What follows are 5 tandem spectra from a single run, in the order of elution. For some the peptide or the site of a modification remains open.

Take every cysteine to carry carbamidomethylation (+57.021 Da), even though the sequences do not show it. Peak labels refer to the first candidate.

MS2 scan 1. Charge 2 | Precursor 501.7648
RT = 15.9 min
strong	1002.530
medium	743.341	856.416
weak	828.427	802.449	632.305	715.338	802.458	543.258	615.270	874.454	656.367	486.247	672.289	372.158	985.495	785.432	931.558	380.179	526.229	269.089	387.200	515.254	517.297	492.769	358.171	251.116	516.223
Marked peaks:
| m/z | ion |
|---|---|
| 517.297 | y4 |
| 615.270 | b5 |
| 656.367 | y5-17 |
| 715.338 | a6 |
| 743.341 | b6 |
| 802.449 | y6 |
| 856.416 | b7 |
Interpretation: AEEREQIK
Confidence: 90%
Theoretical neutral mass: 1001.5142 Da
Intensity explained: 25%
Bond coverage: 5 of 7
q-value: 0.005
Residues whose order the peaks leave open: A1-E2, E3-R4

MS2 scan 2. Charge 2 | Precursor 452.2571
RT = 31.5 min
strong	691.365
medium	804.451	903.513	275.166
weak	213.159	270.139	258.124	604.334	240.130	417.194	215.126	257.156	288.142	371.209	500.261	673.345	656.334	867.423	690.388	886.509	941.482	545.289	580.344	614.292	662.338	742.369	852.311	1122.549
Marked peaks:
| m/z | ion |
|---|---|
| 213.159 | b2 |
| 275.166 | y2 |
| 604.334 | y5 |
| 673.345 | y6-18 |
| 691.365 | y6 |
| 804.451 | y7 |
| 903.513 | parent |
Interpretation: VISSIEQK
Confidence: 70%

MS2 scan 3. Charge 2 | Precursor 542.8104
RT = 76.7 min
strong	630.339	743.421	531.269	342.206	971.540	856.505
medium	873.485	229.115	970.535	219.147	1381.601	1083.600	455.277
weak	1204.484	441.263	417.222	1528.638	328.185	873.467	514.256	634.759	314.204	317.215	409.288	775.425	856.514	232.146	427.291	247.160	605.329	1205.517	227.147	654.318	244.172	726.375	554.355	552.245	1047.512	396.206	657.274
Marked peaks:
| m/z | ion |
|---|---|
| 229.115 | b2 |
| 232.146 | y2 |
| 314.204 | a3 |
| 342.206 | b3 |
| 417.222 | y4 |
| 531.269 | y5 |
| 554.355 | b5 |
| 630.339 | y6 |
| 743.421 | y7 |
| 856.505 | y8 |
| 971.540 | y9 |
Interpretation: IDILVNNAGR
Confidence: 99%
Theoretical neutral mass: 1083.6037 Da
Intensity explained: 62%
Bond coverage: 7 of 9
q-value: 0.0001
Residues whose order the peaks leave open: N7-A8, G9-R10

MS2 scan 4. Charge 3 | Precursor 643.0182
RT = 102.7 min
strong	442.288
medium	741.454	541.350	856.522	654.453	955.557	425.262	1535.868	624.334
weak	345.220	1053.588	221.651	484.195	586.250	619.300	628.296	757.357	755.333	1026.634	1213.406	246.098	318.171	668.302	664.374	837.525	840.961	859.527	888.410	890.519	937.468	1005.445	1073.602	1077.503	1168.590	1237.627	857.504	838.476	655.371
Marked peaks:
| m/z | ion |
|---|---|
| 345.220 | y3 |
| 484.195 | b4-18 |
| 541.350 | y5 |
| 628.296 | b12-18^2 |
| 741.454 | y7 |
| 755.333 | b7-18 |
| 838.476 | y8-18 |
| 955.557 | y9 |
| 1168.590 | b11-18 |
| 1535.868 | y15-18 |
Interpretation: EPM(+15.99)QTGIKAVDSLVPIGR
Confidence: 60%

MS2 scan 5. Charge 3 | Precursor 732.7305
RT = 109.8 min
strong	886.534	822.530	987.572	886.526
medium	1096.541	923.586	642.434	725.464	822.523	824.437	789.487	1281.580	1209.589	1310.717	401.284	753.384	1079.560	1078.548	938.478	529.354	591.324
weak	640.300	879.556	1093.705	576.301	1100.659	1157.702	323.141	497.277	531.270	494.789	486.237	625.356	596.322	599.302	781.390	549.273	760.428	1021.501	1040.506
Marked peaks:
| m/z | ion |
|---|---|
| 323.141 | b3 |
| 401.284 | y3 |
| 529.354 | y4 |
| 640.300 | b6 |
| 642.434 | y5 |
| 753.384 | b7 |
| 822.523 | y7-64 |
| 886.526 | y7 |
| 987.572 | y8 |
| 1021.501 | b11-18 |
| 1096.541 | b12 |
| 1100.659 | y9 |
| 1157.702 | y10 |
| 1209.589 | b13 |
Interpretation: ANHLGM(+15.99)IAGGTGITPM(+15.99)LQLIR
Confidence: 90%
Theoretical neutral mass: 2195.1555 Da
Intensity explained: 37%
Bond coverage: 10 of 20
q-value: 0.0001
Residues whose order the peaks leave open: A1-H3, L4-M6, A8-T11, P15-M16, L19-R21

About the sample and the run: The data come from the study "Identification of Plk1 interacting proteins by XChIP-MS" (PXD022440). Sample species: Xenopus laevis. Sample conditions: material: chromatin immunoprecipitate from sperm nuclei replicated in egg extract; extract: formaldehyde cross-linked chromatin immunoprecipitation, in-gel tryptic digest. enzyme=trypsin. Recorded on TripleTOF 4600.